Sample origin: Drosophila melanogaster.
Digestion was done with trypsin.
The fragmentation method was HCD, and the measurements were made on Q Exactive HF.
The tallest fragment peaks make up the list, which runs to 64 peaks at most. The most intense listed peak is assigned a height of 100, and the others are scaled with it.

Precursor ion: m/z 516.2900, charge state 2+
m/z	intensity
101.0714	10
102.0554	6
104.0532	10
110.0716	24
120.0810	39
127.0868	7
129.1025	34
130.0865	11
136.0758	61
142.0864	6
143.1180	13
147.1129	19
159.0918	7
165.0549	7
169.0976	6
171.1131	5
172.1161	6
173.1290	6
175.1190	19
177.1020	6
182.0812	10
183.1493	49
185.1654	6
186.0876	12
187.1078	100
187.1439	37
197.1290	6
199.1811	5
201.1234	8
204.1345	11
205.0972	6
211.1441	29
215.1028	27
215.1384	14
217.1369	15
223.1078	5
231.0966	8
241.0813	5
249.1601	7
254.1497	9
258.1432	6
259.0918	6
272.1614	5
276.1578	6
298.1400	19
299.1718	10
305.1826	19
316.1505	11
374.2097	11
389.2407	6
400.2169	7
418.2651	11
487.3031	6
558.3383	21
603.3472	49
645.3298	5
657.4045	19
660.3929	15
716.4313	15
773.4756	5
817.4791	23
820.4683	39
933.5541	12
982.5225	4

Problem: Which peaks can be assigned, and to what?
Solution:
| m/z | ion |
|---|---|
| 187.1078 | a2 |
| 603.3472 | y6 |
| 129.1025 | y1-H2O |
| 215.1028 | b2 |
| 817.4791 | y8 |
| 147.1129 | y1 |
| 305.1826 | y3 |
| 298.1400 | b3-H2O |
| 716.4313 | y7 |
| 130.0865 | y1-NH3 |
| 418.2651 | y4 |
| 316.1505 | b3 |
| 204.1345 | y2 |
| 101.0714 | immonium Q |
| 299.1718 | IGQ internal |
| 254.1497 | TIG-H2O internal |
| 400.2169 | TIGQ internal |
| 272.1614 | TIG internal |

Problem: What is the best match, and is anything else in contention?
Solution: DVTIGQLTGK
Posterior probability: 99%

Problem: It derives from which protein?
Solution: Signal recognition particle subunit SRP68 (Srp68, Q9VSS2), residues 83 to 92.